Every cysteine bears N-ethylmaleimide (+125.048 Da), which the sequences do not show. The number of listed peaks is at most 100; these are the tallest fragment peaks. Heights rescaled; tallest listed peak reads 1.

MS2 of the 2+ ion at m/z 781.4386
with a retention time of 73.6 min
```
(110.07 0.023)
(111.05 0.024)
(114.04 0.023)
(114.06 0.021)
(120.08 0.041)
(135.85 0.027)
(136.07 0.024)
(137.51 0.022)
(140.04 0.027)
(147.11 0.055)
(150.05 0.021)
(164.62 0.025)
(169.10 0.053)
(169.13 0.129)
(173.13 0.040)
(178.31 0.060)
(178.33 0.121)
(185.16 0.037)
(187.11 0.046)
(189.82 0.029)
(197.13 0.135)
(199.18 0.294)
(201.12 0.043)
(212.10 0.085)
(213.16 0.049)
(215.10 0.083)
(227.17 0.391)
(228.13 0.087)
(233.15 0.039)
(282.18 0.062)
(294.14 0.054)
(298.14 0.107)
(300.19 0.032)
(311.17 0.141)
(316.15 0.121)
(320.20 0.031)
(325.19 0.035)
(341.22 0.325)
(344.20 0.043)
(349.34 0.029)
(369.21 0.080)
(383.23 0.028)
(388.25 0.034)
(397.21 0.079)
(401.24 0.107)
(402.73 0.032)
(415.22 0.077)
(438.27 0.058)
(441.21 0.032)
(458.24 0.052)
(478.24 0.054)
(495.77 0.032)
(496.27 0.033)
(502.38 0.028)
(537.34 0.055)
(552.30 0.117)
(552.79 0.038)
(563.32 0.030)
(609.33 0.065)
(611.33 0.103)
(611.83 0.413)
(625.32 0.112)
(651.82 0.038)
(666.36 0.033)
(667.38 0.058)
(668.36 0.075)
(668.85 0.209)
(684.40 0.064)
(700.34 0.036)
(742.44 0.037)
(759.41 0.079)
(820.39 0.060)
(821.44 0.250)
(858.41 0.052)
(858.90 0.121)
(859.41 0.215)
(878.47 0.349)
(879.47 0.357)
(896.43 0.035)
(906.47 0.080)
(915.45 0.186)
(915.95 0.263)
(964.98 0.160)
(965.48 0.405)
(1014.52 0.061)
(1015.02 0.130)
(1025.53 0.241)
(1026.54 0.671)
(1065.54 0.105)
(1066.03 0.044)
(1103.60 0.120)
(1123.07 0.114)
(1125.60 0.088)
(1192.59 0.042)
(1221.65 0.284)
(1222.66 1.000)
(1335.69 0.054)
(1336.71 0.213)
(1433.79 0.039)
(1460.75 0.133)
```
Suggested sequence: ILNPVFGPVSHPAIT, 99%
Elemental formula: C74H116N18O19; Calculated mass: 1560.8664 Da; Intensity explained: 31%; Cleavage: one end was not made by the enzyme
Fragment ions:
110.07  immonium H
120.08  immonium F
199.18  a2
227.17  b2
233.15  y2
282.18  int. PAI
311.17  int. NPV
341.22  b3
344.20  int. PVF
383.23  y4-H2O
401.24  y4
438.27  b4
458.24  int. NPVF
537.34  b5
611.33  y12++
667.38  b6-NH3
684.40  b6
821.44  y8
878.47  y9
879.47  y9 isotope
1025.53  y10
1221.65  y12
1335.69  y13

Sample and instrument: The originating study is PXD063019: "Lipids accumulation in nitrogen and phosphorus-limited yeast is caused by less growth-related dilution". The study's record names Yarrowia lipolytica and Rhodotorula toruloides. Recorded for this sample: strain: IFO0880; material: cells; method: label-free data-dependent acquisition, Orbitrap Fusion Lumos. The protease used was trypsin. The data were collected using HCD fragmentation.